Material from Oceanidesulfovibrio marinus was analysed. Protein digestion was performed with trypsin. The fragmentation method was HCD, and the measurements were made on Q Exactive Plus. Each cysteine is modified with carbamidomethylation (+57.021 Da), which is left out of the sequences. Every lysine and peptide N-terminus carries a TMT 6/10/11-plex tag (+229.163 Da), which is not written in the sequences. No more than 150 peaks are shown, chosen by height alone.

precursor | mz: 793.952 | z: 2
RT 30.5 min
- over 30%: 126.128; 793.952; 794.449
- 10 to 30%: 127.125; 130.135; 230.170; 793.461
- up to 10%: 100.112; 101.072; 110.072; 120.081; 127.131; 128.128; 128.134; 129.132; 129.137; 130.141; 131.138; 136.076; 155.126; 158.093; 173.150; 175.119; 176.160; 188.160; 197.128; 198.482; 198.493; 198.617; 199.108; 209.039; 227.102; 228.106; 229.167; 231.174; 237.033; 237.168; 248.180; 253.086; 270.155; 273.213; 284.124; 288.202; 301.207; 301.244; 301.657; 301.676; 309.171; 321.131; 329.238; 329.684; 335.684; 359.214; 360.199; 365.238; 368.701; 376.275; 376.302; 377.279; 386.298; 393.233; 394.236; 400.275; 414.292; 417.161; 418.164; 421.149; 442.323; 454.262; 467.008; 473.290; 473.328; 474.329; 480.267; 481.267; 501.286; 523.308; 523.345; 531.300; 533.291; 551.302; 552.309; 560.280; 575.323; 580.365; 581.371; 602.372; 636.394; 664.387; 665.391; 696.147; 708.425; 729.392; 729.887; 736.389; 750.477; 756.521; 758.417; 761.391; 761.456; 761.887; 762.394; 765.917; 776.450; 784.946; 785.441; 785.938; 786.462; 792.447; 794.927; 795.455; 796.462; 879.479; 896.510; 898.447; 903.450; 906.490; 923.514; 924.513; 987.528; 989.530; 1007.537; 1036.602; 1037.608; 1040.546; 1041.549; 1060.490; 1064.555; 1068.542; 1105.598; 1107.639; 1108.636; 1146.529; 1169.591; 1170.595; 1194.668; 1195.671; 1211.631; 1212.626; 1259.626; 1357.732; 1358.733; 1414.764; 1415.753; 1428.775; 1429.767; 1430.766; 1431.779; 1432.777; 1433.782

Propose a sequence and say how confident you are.
YSAIQSQGFK (secure, 99%)

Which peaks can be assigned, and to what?
- y(1)+ +K, 376.28
- y(2)+ +F, 523.35
- y(3)+ +G, 580.37
- y(4)+ +Q, 708.43
- y(6)+ +QS, 923.51
- y(7)+ +I, 1036.60
- y(8)+ +A, 1107.64
- y(9)+ +S, 1194.67
- b(1)+ +Y, 393.23
- b(2)+ +S, 480.27
- b(3)+ +A, 551.30
- b(4)+ +I, 664.39
- b(6)+ +QS, 879.48
- b(7)+ +Q, 1007.54
- b(8)+ +G, 1064.56
- b(9)+ +F, 1211.63
- y(6)-NH3+, 906.49
- b(3)-H2O+, 533.29
- b(7)-H2O+, 989.53
- a(1)+, 365.24
- a(3)+, 523.31
- a(4)+, 636.39
- parent-H2O++, 784.95
- parent-NH3++, 785.44
- parent++, 793.95
- immonium Q, 101.07
- immonium F, 120.08
- immonium Y, 136.08
- tag ion, 230.17
- reporter ion, 126.13
- reporter ion, 127.13
- reporter ion, 127.13
- reporter ion, 128.13
- reporter ion, 128.13
- reporter ion, 129.13
- reporter ion, 129.14
- reporter ion, 130.14
- reporter ion, 130.14
- reporter ion, 131.14
- tag ion 13C, 231.17
- y(1)+ 13C, 377.28
- b(1)+ 13C, 394.24
- b(2)+ 13C, 481.27
- b(3)+ 13C, 552.31
- y(3)+ 13C, 581.37
- b(4)+ 13C, 665.39
- parent-NH3++ 13C, 785.94
- parent++ 13C, 794.45
- y(6)+ 13C, 924.51
- y(7)+ 13C, 1037.61
- y(8)+ 13C, 1108.64
- y(9)+ 13C, 1195.67
- b(9)+ 13C, 1212.63

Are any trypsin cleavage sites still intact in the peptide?
There are none.

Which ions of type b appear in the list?
b1, b2, b3, b4, b6, b7, b8 and b9.

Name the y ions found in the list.
y1, y2, y3, y4, y6, y7, y8 and y9.

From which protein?
Cold-shock protein (DQK91_08960, A0A6P1ZIP8), residues 31 to 40.